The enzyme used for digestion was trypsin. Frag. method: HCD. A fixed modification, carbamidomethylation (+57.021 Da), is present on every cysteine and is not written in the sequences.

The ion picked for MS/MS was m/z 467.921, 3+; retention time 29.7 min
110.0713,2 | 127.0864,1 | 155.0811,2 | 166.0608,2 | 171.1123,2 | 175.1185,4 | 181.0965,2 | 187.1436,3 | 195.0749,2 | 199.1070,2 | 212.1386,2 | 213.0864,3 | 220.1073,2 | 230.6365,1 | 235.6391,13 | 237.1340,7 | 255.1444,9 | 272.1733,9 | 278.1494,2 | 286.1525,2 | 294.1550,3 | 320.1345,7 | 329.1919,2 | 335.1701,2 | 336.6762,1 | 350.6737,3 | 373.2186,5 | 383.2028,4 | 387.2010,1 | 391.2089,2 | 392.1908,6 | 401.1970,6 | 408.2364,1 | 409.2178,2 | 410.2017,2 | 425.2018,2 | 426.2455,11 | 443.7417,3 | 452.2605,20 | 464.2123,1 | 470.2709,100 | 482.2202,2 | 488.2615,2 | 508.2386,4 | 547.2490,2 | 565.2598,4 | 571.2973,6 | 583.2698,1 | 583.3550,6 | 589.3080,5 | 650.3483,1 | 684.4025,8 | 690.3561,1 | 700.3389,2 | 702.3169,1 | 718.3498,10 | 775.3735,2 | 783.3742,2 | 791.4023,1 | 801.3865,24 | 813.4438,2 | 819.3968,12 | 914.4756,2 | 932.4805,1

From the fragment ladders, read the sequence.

With a charge of 3+, the precursor at m/z 467.921 amounts to 1400.741 Da as a neutral molecule.

y series read C-terminus first; origin at water plus a proton (19.018):
y1 175.1185: +156.1007 = R
y2 272.1733: +97.0548 = P
y3 373.2186: +101.0453 = T
y4 470.2709: +97.0523 = P
y5 583.3550: +113.0841 = L/I
y6 684.4025: +101.0475 = T
y7 813.4438: +129.0413 = E
Subtracting the last y ion from MH+: 588.30 = a gap, left open

b ions, from the N-terminus, starting at a proton (1.007):
b2 237.1340: +236.1267 = perhaps H + V (order unknown)
b3 294.1550: +57.0210 = G
b4 391.2089: +97.0539 = P
b5 488.2615: +97.0526 = P
b6 589.3080: +101.0465 = T
b7 718.3498: +129.0418 = E
b8 819.3968: +101.0470 = T
b9 932.4805: +113.0837 = L/I

Partial sequence: [236.1267 Da]GPPTETLPTPR. Any L could be I.

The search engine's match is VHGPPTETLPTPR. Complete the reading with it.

VH weighs 236.127, for the gap of 236.1267.
Peptide mass: 1400.741 Da (calculated).

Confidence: near certain
Fragment assignments: 175.1185 (y1+ +R), 272.1733 (y2+ +P), 373.2186 (y3+ +T), 470.2709 (y4+ +P), 235.6391 (y4++), 583.3550 (y5+ +L), 684.4025 (y6+ +T), 813.4438 (y7+ +E), 237.1340 (b2+ +VH), 294.1550 (b3+ +G), 391.2089 (b4+ +P), 488.2615 (b5+ +P), 589.3080 (b6+ +T), 718.3498 (b7+ +E), 819.3968 (b8+ +T), 410.2017 (b8++), 932.4805 (b9+ +L), 255.1444 (y2-NH3+), 452.2605 (y4-H2O+), 571.2973 (b6-H2O+), 286.1525 (b6-H2O++), 700.3389 (b7-H2O+), 350.6737 (b7-H2O++), 801.3865 (b8-H2O+), 401.1970 (b8-H2O++), 914.4756 (b9-H2O+), 690.3561 (a7+), 791.4023 (a8+), 127.0864 (GP-CO internal), 155.0811 (GP internal), 171.1123 (PT-CO internal), 181.0965 (PT-H2O internal), 199.1070 (PT internal), 425.2018 (PPTE internal), 110.0713 (H immonium)